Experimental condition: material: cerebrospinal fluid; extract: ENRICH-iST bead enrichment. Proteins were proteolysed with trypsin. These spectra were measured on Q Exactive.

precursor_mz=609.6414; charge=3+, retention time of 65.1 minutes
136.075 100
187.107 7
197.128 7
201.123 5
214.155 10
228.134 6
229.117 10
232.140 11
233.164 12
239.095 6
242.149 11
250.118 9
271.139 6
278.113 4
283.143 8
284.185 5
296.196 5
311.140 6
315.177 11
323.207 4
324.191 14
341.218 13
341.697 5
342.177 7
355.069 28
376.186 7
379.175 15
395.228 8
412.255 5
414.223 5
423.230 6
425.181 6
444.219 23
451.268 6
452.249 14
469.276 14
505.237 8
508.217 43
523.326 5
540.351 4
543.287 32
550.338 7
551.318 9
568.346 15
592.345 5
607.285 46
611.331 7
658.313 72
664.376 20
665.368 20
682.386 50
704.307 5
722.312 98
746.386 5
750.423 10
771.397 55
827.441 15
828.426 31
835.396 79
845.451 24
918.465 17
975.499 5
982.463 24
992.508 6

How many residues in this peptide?
16 amino acid residues.

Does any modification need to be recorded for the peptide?
Yes, the peptide has oxidation on M14.

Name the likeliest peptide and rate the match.
QLVAGVNYFLDVEM(+15.99)GR [confident, 99%]

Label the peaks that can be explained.
y2 (232.140) | y3 (379.175) | y4 (508.217) | y5 (607.285) | y6 (722.312) | y7 (835.396) | y8 (982.463) | b2 (242.149) | b3 (341.218) | b4 (412.255) | b5 (469.276) | b6 (568.346) | b7 (682.386) | b8 (845.451) | b9 (992.508) | y3-CH4SO (315.177) | y4-CH4SO (444.219) | y5-CH4SO (543.287) | y6-CH4SO (658.313) | y6-H2O (704.307) | y7-CH4SO (771.397) | y8-CH4SO (918.465) | b3-H2O (323.207) | b3-NH3 (324.191) | b4-NH3 (395.228) | b5-H2O (451.268) | b5-NH3 (452.249) | b6-H2O (550.338) | b6-NH3 (551.318) | b7-H2O (664.376) | b8-H2O (827.441) | b8-NH3 (828.426) | b9-NH3 (975.499) | a2 (214.155) | a6 (540.351) | internal LD-CO (201.123) | internal VAG (228.134) | internal LD (229.117) | internal NY-CO (250.118) | internal GVN (271.139) | internal NY (278.113) | internal YF-CO (283.143) | internal YF (311.140) | internal AGVN (342.177) | internal FLD (376.186) | internal NYF (425.181) | imm Y (136.075)

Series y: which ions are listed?
y2, y3, y4, y5, y6, y7 and y8.